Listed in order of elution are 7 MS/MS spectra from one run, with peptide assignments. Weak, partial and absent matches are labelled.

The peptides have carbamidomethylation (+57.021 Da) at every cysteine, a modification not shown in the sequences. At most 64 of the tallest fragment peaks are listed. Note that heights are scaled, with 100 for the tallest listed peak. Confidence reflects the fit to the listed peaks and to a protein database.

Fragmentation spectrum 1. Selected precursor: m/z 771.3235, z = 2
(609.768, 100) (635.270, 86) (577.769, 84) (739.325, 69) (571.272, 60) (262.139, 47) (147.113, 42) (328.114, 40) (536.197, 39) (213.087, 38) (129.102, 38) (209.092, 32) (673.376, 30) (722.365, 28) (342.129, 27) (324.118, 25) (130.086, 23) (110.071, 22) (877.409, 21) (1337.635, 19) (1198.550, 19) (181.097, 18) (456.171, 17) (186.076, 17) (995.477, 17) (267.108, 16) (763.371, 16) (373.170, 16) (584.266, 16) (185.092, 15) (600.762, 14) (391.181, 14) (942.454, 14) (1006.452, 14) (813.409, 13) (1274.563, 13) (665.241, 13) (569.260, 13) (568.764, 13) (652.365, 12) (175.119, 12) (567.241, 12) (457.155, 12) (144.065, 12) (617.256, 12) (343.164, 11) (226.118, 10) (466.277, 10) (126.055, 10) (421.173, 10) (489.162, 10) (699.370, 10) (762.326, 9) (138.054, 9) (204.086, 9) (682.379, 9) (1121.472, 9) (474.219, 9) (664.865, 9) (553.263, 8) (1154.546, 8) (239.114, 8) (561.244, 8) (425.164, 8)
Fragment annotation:
147.113,y1
262.139,y2
391.181,y3
635.270,y5
763.371,y6
877.409,y7
1006.452,y8
1121.472,y9
561.244,y9^2+
609.768,y10^2+
209.092,b2
324.118,b3
421.173,b4
536.197,b5
665.241,b6
129.102,y1-H2O
130.086,y1-NH3
373.170,y3-H2O
474.219,y4-CH4SO
571.272,y5-CH4SO
617.256,y5-H2O
699.370,y6-CH4SO
813.409,y7-CH4SO
942.454,y8-CH4SO
577.769,y10-CH4SO^2+
600.762,y10-H2O^2+
181.097,a2
739.325,p-CH4SO^2+
762.326,p-H2O^2+
185.092,int(PD-CO)
213.087,int(PD)
328.114,int(DPD)
342.129,int(PDE)
425.164,int(PDPD)
456.171,int(PDEN)
457.155,int(DPDE)
489.162,int(PM(ox)ED)
584.266,int(PDENK)
Top candidate: (pyro)-QPDPDENKPM(ox)EDK
Certainty: 0.99
Competing matches: nothing close
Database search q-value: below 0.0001 | Precursor neutral mass: 1540.632 Da

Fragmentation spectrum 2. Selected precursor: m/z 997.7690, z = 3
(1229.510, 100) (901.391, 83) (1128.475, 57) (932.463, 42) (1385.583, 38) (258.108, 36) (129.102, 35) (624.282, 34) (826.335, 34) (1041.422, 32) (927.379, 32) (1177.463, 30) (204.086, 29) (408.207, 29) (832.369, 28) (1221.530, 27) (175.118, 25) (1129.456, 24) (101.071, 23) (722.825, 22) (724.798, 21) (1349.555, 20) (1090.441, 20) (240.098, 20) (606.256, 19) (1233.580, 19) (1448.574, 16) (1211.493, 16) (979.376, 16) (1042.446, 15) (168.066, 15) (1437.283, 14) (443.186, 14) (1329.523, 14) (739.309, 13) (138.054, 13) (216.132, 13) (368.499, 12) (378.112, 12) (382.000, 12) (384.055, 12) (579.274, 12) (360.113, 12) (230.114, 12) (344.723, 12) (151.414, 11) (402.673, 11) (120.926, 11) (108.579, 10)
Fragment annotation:
408.207,y4
624.282,y6
739.309,y7
826.335,y8
927.379,y9
1041.422,y10
1128.475,y11
1229.510,y12
1385.583,y14
216.132,b2
230.114,b4^2+
606.256,b5
1221.530,b11
832.369,b15^2+
129.102,y1-H2O
1211.493,y12-H2O
1090.441,b10-H2O
240.098,int(QE-H2O)
258.108,int(QE)
443.186,int(QEQG)
101.071,imm. Q
Top candidate: SKENM(ox)AQESSIQEQGVTSNTSDSESSSK
Certainty: 0.99
Competing matches: nothing close
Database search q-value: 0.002 | Precursor neutral mass: 2990.285 Da

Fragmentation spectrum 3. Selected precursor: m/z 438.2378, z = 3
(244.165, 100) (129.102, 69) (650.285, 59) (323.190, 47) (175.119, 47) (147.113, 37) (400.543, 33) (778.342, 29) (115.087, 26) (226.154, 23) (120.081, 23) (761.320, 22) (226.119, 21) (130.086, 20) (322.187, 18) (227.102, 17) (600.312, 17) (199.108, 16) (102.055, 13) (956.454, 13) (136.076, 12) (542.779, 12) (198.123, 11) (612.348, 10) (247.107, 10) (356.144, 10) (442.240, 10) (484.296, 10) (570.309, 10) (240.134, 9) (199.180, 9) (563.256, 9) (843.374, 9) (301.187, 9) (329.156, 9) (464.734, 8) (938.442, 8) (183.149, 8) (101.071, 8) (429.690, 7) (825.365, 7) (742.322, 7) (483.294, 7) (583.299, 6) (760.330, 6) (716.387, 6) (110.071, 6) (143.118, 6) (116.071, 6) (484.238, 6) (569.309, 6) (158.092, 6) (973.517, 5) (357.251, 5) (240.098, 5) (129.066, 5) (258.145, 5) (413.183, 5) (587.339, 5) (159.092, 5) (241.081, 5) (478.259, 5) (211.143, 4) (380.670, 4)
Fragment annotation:
147.113,y1
244.165,y2
357.251,y3
587.339,y5
716.387,y6
973.517,y8
600.312,y10^2+
400.543,y10^3+
211.143,b2
956.454,b8
129.102,y1-H2O
130.086,y1-NH3
226.154,y2-H2O
570.309,y5-NH3
478.259,y8-H2O^2+
542.779,y9-H2O^2+
938.442,b8-H2O
183.149,a2
356.144,int(PEE)
484.238,int(PEEK)
742.322,int(PEEKEE)
102.055,imm. E
Top candidate: LPEEKEETIPK
Certainty: 0.99
Competing matches: nothing close
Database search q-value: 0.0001 | Precursor neutral mass: 1311.692 Da

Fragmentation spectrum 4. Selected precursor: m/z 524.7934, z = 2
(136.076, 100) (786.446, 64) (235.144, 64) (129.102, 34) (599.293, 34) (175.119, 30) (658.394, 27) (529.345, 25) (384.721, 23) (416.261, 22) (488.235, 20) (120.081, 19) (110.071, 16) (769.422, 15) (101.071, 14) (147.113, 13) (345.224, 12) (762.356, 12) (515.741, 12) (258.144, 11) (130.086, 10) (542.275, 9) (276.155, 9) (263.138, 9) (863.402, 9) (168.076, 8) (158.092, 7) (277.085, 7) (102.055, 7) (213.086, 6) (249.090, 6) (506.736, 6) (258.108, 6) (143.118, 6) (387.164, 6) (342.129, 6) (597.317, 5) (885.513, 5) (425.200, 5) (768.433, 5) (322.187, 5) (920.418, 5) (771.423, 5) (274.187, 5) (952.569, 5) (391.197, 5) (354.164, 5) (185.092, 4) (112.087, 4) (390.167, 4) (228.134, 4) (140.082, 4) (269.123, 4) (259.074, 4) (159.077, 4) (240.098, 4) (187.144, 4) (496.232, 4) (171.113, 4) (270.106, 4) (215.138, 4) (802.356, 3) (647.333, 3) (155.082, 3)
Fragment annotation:
175.119,y1
274.187,y2
345.224,y3
416.261,y4
529.345,y5
658.394,y6
786.446,y7
885.513,y8
263.138,b2
391.197,b3
158.092,y1-NH3
768.433,y7-H2O
769.422,y7-NH3
384.721,y7-H2O^2+
235.144,a2
143.118,int(AV-CO)
171.113,int(AV)
228.134,int(VQ)
240.098,int(QE-H2O)
258.108,int(QE)
101.071,imm. Q
102.055,imm. E
112.087,imm. R-NH3
136.076,imm. Y
Top candidate: YVQELAAVR
Certainty: 0.99
Competing matches: nothing close
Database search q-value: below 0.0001 | Precursor neutral mass: 1047.572 Da

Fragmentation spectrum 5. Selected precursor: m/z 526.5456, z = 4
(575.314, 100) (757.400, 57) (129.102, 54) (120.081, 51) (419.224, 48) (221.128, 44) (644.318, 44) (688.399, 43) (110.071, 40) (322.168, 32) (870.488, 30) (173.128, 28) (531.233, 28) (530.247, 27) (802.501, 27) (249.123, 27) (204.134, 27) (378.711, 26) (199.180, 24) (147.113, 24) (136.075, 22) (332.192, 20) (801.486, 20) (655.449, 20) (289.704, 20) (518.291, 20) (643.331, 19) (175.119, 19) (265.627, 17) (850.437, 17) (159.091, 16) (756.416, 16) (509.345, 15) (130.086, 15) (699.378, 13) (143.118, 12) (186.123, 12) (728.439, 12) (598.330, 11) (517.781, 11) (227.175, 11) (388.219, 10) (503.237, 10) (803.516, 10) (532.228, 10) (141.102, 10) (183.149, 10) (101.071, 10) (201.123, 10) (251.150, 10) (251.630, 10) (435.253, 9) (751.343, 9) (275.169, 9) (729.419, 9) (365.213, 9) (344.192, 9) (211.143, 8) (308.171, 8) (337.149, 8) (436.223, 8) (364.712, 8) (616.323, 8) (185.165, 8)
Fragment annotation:
175.119,y1
598.330,y6
699.378,y7
509.345,b5
141.102,b3-H2O^2+
143.118,a2
110.071,imm. H
120.081,imm. F
Top candidate: LGKPLPPNVGFFHTAPPTGR
Certainty: 0.60
Competing matches: QKVTERTVSLWSLINSNK (prob. 0.15); other (prob. 0.25)
More than one sequence is compatible with the scan.
Precursor neutral mass: 2102.153 Da
Likely interfering peptide: QPQGHLLLIGVSGAGK (3+), giving y1 147.113, y2 204.134, y3 275.169, y4 332.192, y5 419.224, y6 518.291, y7 575.314, y8 688.399, y9 801.486

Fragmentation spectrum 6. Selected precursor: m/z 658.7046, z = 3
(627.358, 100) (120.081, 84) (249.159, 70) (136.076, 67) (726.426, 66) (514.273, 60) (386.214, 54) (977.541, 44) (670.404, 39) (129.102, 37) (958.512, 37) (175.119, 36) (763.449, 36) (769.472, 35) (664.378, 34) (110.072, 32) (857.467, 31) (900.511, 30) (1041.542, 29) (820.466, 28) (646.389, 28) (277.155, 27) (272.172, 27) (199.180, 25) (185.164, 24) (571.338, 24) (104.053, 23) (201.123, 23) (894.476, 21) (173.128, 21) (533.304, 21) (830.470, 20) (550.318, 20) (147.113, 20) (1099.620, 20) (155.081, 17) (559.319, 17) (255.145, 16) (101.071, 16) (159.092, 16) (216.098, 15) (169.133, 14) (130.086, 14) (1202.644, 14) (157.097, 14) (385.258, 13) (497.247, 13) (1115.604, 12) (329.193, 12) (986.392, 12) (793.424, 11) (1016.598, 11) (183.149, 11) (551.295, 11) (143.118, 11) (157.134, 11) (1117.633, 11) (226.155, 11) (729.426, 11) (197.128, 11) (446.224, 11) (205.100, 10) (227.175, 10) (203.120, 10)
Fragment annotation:
175.119,y1
272.172,y2
329.193,y3
386.214,y4
514.273,y5
627.358,y6
726.426,y7
857.467,y8
958.512,y9
157.097,b2
551.295,b6
664.378,b7
763.449,b8
820.466,b9
1016.598,b11
1117.633,b12
559.319,b12^2+
255.145,y2-NH3
497.247,y5-NH3
1099.620,b12-H2O
550.318,b12-H2O^2+
129.102,a2
155.081,int(GP)
169.133,int(PV-CO)
173.128,int(VT-CO)
197.128,int(PV)
201.123,int(VT)
101.071,imm. Q
104.053,imm. M
110.072,imm. H
Top candidate: VGGVTHLVGPVTMVLQGGPR
Certainty: 0.99
Competing matches: nothing close
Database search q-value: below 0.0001 | Precursor neutral mass: 1973.092 Da
Likely interfering peptide: YIFTM(ox)LSSLAR (2+), giving b2 277.155, y5 533.304, y6 646.389, y7 793.424, y8 894.476, y9 1041.542

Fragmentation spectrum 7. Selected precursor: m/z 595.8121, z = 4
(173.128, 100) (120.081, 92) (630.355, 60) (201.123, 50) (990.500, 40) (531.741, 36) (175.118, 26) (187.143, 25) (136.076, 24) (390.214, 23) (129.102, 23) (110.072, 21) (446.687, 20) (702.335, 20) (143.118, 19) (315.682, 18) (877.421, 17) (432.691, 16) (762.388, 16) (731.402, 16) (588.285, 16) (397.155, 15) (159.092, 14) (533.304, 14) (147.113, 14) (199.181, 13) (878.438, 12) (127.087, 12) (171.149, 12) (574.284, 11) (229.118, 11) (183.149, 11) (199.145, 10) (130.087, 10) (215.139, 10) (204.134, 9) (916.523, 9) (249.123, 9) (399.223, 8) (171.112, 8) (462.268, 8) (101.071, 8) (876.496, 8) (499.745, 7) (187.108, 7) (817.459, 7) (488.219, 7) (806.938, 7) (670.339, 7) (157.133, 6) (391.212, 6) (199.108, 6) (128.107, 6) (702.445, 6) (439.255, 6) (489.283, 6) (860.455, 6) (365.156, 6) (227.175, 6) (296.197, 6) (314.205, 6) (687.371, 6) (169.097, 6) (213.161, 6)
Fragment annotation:
175.118,y1
462.268,y4
533.304,y5
630.355,y6
315.682,y6^2+
731.402,y7
397.155,b6^2+
446.687,b7^2+
531.741,b9^2+
588.285,b10^2+
702.335,b12^2+
860.455,y8-H2O
399.223,int(GLLD)
101.071,imm. Q
110.072,imm. H
120.081,imm. F
Top candidate: HM(ox)QHENVIGLLDVFTPASSLR
Certainty: 0.90
Competing matches: nothing close
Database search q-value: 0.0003 | Precursor neutral mass: 2379.219 Da

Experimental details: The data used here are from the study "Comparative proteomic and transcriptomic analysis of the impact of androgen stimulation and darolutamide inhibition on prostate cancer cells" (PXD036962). Organism(s): Homo sapiens. Sample conditions: strain: VCaP; material: prostate cancer cell line. Enzyme: trypsin. Mass spectrometer Q Exactive Plus, fragmentation HCD.